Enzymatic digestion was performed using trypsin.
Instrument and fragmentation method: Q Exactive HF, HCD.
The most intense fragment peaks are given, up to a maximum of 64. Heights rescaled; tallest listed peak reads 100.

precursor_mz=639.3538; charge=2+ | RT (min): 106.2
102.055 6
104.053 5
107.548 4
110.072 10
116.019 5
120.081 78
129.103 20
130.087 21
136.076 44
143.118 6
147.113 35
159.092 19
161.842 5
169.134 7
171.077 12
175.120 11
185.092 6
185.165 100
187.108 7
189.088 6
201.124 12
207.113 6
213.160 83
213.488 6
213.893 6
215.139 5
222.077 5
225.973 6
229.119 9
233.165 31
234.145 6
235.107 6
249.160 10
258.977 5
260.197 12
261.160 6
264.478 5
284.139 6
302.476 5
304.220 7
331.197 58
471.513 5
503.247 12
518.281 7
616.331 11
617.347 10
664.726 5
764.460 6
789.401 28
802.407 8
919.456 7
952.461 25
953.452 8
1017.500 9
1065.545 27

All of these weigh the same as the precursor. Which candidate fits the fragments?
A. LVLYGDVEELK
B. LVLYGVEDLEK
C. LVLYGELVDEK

Final answer: A, LVLYGDVEELK. Counting the matched b and y ions gives 8 for A, 5 for B and 5 for C.

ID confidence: very high
Peak annotations: immonium E = 102.055 | y1-H2O = 129.103 | y1-NH3 = 130.087 | immonium Y = 136.076 | y1 = 147.113 | a2 = 185.165 | internal VE-CO = 201.124 | b2 = 213.160 | internal VE = 229.119 | y2 = 260.197 | y4 = 518.281 | y5 = 617.347 | y7 = 789.401 | y8 = 952.461 | y9 = 1065.545